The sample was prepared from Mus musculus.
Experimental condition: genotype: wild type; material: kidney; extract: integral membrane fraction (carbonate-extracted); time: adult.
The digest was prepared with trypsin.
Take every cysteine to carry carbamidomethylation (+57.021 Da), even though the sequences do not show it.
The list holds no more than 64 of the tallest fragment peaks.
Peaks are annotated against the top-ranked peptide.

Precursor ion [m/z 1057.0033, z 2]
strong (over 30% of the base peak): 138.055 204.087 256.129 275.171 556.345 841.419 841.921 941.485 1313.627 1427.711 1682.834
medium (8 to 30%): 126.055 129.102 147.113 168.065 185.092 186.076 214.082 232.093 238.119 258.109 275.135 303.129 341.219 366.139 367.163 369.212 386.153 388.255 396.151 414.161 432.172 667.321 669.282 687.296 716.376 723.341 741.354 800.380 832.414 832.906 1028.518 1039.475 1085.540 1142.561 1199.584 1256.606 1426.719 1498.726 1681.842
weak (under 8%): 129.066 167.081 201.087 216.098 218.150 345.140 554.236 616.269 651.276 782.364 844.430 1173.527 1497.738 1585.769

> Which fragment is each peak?
147.113 is y1 +K; 218.150 is y2 +A; 275.171 is y3 +G; 388.255 is y4 +L; 556.345 is y6 +PA; 716.376 is y7 +C; 844.430 is y9 +GA; 941.485 is y10 +P; 1028.518 is y11 +S; 1085.540 is y12 +G; 1142.561 is y13 +G; 1199.584 is y14 +G; 1256.606 is y15 +G; 1313.627 is y16 +G; 1426.719 is y17 +L; 1497.738 is y18 +A; 1681.842 is y20 +PS; 841.419 is y20^2+; 232.093 is b3 +SSG; 303.129 is b4 +A; 432.172 is b5 +E; 687.296 is b8 +PSA; 800.380 is b9 +L; 129.102 is y1-H2O; 832.414 is y20-H2O^2+; 832.906 is y20-NH3^2+; 214.082 is b3-H2O; 414.161 is b5-H2O; 669.282 is b8-H2O; 782.364 is b9-H2O; 275.135 is a4; 129.066 is int(GA); 167.081 is int(PS-H2O); 185.092 is int(PS); 201.087 is int(AE); 216.098 is int(SGA); 238.119 is int(PSA-H2O); 256.129 is int(PSA); 258.109 is int(GAE); 345.140 is int(SGAE); 369.212 is int(PSAL); 554.236 is int(PGACPA); 1427.711 is y17 M+1; 1682.834 is y20 M+1

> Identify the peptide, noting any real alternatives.
SSGAEPSALGGGGGSPGACPALGAK
Est. probability: 99%

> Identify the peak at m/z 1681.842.
The peak at m/z 1681.842 is the ion y20, which here means the last 20 residues (PSALGGGGGSPGACPALGAK), charge 1+.

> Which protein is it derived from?
Reticulon-3 (Rtn3, Q9ES97), residues 17 to 41.

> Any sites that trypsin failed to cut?
None were missed.